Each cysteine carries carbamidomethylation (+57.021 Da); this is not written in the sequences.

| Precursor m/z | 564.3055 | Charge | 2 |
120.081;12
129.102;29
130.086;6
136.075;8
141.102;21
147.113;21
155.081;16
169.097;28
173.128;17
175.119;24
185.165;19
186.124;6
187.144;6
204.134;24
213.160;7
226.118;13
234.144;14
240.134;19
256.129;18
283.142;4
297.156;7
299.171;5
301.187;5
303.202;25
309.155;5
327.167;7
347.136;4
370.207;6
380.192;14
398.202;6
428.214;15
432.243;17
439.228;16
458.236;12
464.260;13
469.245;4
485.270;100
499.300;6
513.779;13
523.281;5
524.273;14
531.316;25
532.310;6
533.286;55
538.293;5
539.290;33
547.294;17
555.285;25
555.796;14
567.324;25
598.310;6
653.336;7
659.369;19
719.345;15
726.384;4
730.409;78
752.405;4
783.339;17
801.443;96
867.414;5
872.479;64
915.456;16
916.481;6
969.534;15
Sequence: TGPAAAQVQ(+0.98)VGK
Match confidence: confident
PTMs: deamidation on Q9 | Molecular formula: C48H82N14O17 | Theoretical neutral mass: 1126.5982 Da | Error: -1.6 ppm | Share of listed intensity explained: 65% | Bond coverage: 11 of 11 | Stretches of unproven order: none
Peak identities: y1-H2O+ 129.102; y1-NH3+ 130.086; internal PA-CO 141.102; y1+ 147.113; internal GP 155.081; internal PA 169.097; y2-H2O+ 186.124; y2+ 204.134; internal GPA 226.118; internal PAA 240.134; b3+ 256.129; internal GPAA 297.156; a4+ 299.171; y3+ 303.202; b4-H2O+ 309.155; b4+ 327.167; a5+ 370.207; b5-H2O+ 380.192; b5+ 398.202; internal AQVQ(+0.98) 428.214; y4+ 432.243; internal PAAAQ 439.228; b6+ 469.245; y10++ 485.270; y11++ 513.779; y5+ 531.316; internal PAAAQV 538.293; prec-NH3++ 555.796; y6+ 659.369; y7+ 730.409; y8+ 801.443; y9+ 872.479; y10+ 969.534

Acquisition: Sample origin: Homo sapiens. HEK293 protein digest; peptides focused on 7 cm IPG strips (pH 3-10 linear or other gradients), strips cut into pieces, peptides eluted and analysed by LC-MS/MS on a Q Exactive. Conditions of this sample: run type: fraction series; strain: HEK293; material: cells; fraction: 22. Protein cleavage by trypsin. Fragmentation technique: HCD.